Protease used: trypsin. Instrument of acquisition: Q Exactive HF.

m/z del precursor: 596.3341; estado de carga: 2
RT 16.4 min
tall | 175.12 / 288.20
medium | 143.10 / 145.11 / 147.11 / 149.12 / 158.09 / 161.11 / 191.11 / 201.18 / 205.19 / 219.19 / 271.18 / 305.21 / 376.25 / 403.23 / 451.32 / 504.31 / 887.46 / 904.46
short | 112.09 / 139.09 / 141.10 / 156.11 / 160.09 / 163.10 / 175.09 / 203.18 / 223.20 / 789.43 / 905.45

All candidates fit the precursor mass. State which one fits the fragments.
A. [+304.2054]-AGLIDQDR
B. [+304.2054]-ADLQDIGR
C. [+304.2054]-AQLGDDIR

C = [+304.2054]-AQLGDDIR. Matching b and y ions: 2 for A, 2 for B and 7 for C.

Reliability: 98%
Peak assignments: 112.09: imm. R-NH3; 158.09: y1-NH3; 175.12: y1; 271.18: y2-NH3; 288.20: y2; 305.21: tag ion; 376.25: b1; 403.23: y3; 504.31: b2; 789.43: b5; 904.46: b6